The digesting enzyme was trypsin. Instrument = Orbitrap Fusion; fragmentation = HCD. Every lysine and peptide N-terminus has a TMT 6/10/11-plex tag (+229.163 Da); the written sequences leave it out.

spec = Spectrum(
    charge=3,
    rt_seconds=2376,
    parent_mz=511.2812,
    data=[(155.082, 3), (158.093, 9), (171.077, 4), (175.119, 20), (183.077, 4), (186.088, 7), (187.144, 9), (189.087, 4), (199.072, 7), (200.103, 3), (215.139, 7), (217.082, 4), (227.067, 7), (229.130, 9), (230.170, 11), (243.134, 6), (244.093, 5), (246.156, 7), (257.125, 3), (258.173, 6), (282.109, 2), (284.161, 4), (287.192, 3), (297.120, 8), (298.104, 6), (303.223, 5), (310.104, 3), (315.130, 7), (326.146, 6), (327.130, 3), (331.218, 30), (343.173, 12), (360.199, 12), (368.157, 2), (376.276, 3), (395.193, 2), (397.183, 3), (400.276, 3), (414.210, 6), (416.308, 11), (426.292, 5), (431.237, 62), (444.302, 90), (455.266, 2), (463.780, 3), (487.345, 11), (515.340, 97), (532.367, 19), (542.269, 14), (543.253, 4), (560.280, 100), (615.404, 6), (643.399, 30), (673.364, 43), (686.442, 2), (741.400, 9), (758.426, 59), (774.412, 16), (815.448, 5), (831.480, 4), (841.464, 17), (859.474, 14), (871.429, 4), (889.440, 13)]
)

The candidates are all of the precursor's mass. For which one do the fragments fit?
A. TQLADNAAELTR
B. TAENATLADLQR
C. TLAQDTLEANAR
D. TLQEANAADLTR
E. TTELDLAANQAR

Option C: TLAQDTLEANAR. For the b and y ions, the match counts are 6 for A, 2 for B, 14 for C, 3 for D and 3 for E.

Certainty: 99%
Interpreted peaks:
175.119: y1
246.156: y2
360.199: y3
431.237: y4
560.280: y5
673.364: y6
774.412: y7
889.440: y8
331.218: b1
444.302: b2
515.340: b3
643.399: b4
758.426: b5
859.474: b6
158.093: y1-NH3
229.130: y2-NH3
343.173: y3-NH3
414.210: y4-NH3
542.269: y5-H2O
543.253: y5-NH3
871.429: y8-H2O
426.292: b2-H2O
741.400: b5-NH3
841.464: b6-H2O
303.223: a1
416.308: a2
487.345: a3
615.404: a4
831.480: a6
186.088: internal-AN
187.144: internal-TL-CO
189.087: internal-DT-CO
199.072: internal-DT-H2O
200.103: internal-AQ
215.139: internal-TL
217.082: internal-DT
243.134: internal-LE
244.093: internal-QD
257.125: internal-ANA
315.130: internal-AQD
230.170: cleaved tag